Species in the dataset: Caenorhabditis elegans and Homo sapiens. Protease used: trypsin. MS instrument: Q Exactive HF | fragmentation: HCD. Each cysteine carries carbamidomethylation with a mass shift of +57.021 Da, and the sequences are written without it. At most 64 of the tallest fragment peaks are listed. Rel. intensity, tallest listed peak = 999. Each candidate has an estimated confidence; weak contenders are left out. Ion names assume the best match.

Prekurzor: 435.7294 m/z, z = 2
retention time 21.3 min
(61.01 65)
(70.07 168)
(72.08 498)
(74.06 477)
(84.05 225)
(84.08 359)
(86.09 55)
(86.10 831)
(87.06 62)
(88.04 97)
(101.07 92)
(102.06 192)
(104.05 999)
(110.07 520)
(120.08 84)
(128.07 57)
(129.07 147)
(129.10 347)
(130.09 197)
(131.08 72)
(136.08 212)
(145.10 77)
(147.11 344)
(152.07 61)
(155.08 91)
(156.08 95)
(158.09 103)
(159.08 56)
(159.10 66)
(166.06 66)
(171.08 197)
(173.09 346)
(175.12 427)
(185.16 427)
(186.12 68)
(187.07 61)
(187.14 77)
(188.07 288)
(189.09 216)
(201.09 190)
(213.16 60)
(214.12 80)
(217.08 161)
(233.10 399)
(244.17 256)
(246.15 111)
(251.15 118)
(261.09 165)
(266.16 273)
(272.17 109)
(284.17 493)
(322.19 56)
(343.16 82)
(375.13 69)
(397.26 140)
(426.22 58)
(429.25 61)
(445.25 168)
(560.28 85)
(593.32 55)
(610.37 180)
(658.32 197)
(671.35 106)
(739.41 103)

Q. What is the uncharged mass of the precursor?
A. A neutral mass of 869.444 Da follows from (m/z − 1.00728) × 2.

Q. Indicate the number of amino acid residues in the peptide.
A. A total of 7 residues.

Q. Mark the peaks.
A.
y1: 147.11
y2: 284.17
y3: 397.26
y5: 610.37
y6: 739.41
b2: 261.09
b3: 375.13
y1-H2O: 129.10
y1-NH3: 130.09
y2-H2O: 266.16
a2: 233.10
internal-ENV: 343.16
V immonium: 72.08
E-H2O immonium: 84.05
K-NH3 immonium: 84.08
L/I immonium: 86.10
N immonium: 87.06
E immonium: 102.06
M immonium: 104.05
H immonium: 110.07

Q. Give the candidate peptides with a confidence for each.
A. MENVIHK (99%)

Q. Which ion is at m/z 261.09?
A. You are looking at b2 at m/z 261.09, which corresponds to the first 2 residues (ME), charge 1+.

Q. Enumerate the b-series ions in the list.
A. b2 and b3.

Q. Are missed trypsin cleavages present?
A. No site was missed.